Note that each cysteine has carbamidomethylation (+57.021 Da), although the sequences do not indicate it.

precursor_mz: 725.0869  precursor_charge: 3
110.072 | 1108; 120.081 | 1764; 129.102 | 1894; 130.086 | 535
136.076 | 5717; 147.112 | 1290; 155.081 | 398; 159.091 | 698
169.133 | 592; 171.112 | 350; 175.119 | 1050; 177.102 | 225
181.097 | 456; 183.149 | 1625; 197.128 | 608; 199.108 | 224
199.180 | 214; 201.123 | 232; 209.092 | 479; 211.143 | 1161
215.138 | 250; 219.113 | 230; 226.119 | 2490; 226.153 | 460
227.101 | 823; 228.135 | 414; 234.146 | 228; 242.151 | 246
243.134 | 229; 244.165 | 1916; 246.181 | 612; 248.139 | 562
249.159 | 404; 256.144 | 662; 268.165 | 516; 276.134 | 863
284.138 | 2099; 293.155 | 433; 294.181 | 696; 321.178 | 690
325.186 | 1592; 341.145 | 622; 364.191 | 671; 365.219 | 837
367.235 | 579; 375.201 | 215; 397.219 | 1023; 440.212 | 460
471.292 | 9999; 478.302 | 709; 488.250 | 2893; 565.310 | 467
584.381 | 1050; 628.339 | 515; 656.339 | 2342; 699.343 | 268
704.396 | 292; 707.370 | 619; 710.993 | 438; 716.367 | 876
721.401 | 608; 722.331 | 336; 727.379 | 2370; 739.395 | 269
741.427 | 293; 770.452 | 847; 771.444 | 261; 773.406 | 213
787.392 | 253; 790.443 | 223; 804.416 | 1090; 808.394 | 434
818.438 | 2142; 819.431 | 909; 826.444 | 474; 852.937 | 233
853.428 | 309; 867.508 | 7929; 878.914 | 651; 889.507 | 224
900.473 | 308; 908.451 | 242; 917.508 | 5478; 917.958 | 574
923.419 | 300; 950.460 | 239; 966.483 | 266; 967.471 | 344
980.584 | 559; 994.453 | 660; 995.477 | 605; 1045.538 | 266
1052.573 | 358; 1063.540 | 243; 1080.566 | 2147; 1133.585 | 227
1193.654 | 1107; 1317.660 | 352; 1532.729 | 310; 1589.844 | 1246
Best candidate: LPPGLPENVYILPWIPQVK
ID confidence: high
Modified residues: none | Chemical formula: C107H165N23O25 | Calculated mass: 2172.2347 Da | Bonds covered: 14 of 18 | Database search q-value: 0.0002 | Residues whose order the peaks leave open: L1-P2, P3-G4, P6-E7, P16-Q17
Peak labels: 129.102: y1-H2O, 130.086: y1-NH3, 136.076: imm Y, 147.112: y1, 155.081: internal PG, 159.091: imm W, 171.112: internal GL, 183.149: a2, 199.108: internal PE-CO, 209.092: internal PE-H2O, 211.143: b2, 226.119: internal PQ, 227.101: internal PE, 228.135: internal QV, 246.181: y2, 256.144: internal PW-CO, 268.165: internal PGL, 284.138: internal PW, 325.186: internal PQV, 341.145: internal PEN, 365.219: b4, 397.219: internal LPW, 440.212: internal PENV, 471.292: y4, 478.302: b5, 584.381: y5, 704.396: b7, 721.401: internal PWIPQV, 770.452: y6, 790.443: a8, 818.438: b8, 867.508: y7, 889.507: a9, 900.473: b9-NH3, 917.508: b9, 980.584: y8, 1052.573: a10, 1063.540: b10-NH3, 1080.566: b10, 1193.654: b11

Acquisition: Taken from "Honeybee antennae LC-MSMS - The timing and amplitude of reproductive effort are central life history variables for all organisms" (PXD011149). Taxon: Apis mellifera. Proteolysis was carried out with trypsin. The experiment used Q Exactive as its mass spectrometer.